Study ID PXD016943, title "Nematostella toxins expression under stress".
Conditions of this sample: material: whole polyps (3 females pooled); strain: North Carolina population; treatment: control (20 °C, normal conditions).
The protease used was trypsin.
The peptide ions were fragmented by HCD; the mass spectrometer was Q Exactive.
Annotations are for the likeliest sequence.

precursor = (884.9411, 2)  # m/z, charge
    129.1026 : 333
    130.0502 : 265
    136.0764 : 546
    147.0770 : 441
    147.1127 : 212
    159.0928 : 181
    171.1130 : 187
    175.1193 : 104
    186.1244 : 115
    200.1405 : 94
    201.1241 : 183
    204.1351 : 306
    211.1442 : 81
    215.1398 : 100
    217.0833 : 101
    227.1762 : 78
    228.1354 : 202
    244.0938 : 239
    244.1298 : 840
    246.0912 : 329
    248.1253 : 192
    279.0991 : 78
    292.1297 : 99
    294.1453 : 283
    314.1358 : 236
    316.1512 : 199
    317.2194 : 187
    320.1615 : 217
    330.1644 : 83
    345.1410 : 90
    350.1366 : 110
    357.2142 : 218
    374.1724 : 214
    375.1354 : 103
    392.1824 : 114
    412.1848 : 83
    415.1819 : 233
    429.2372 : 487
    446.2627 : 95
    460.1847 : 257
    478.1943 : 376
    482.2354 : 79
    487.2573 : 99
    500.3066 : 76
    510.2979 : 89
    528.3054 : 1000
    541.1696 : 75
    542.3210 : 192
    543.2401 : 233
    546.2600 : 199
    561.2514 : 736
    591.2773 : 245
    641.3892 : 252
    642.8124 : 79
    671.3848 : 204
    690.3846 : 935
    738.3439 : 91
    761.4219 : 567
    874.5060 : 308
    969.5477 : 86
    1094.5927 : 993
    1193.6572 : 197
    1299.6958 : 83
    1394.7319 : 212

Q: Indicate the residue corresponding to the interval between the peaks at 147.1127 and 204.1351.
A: Difference 57.0224, in line with glycine (G) (residue mass 57.0215).

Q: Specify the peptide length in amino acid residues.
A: 17 amino acid residues.

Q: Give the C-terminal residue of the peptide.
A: K (lysine).

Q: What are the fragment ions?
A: 147.11 = y1 +K, 204.14 = y2 +G, 317.22 = y3 +I, 446.26 = y4 +E, 690.38 = y6 +PF, 761.42 = y7 +A, 874.51 = y8 +I, 1094.59 = y10 +GY, 1193.66 = y11 +V, 1394.73 = y14 +GGS, 246.09 = b2 +MN, 375.14 = b3 +E, 129.10 = y1-18, 186.12 = y2-18, 429.24 = y4-17, 244.09 = internal EGG, 244.13 = internal GSV, 320.16 = internal VGY, 374.17 = internal PFE, 487.26 = internal PFEI, 136.08 = immonium Y

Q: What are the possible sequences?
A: MNEGGSVGYIAPFEIGK, probability 0.99